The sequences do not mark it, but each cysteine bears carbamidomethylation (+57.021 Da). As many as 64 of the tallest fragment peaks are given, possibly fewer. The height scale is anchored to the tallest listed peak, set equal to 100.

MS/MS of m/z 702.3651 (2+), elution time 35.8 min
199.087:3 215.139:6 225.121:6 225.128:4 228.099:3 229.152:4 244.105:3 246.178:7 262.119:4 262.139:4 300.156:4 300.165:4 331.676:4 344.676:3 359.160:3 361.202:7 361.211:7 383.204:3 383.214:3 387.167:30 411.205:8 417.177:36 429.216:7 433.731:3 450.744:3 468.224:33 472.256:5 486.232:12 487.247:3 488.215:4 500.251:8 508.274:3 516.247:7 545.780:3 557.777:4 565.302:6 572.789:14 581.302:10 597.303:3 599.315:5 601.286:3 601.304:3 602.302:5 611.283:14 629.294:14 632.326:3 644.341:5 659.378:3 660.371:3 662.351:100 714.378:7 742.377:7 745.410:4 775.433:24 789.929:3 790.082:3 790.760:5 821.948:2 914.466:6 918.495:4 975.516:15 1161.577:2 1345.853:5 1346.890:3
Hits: {"ELWGE(me)IPGFDVK": "strong, 90%"}
PTMs: methylation on E5; Formula: C67H98N14O19; Calculated mass: 1402.7133 Da; Mass error: +1.7 ppm; Matched intensity: 76%; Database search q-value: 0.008
Peak annotations: a2 at 215.14 | b2-H2O at 225.12 | y2-NH3 at 229.15 | y2 at 246.18 | y6²⁺ at 331.68 | y3 at 361.21 | int(WGE(me)) at 387.17 | b3-H2O at 411.21 | int(PGFD) at 417.18 | b3 at 429.22 | y8-H2O²⁺ at 450.74 | b4-H2O at 468.22 | b4 at 486.23 | int(LWGE(me)) at 500.25 | y4 at 508.27 | int(PGFDV) at 516.25 | y5 at 565.30 | y10-NH3²⁺ at 572.79 | y10²⁺ at 581.30 | b5-H2O at 611.28 | b5 at 629.29 | y6-H2O at 644.34 | y6 at 662.35 | a6 at 714.38 | b6 at 742.38 | y7 at 775.43 | y8 at 918.50 | y9 at 975.52 | y10 at 1161.58

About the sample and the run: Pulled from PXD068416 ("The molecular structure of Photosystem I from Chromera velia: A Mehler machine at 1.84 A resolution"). Sample origin: Chromera velia. Sample conditions: extract: in-gel tryptic digest. Digestion: trypsin. Spectra were acquired on timsTOF SCP.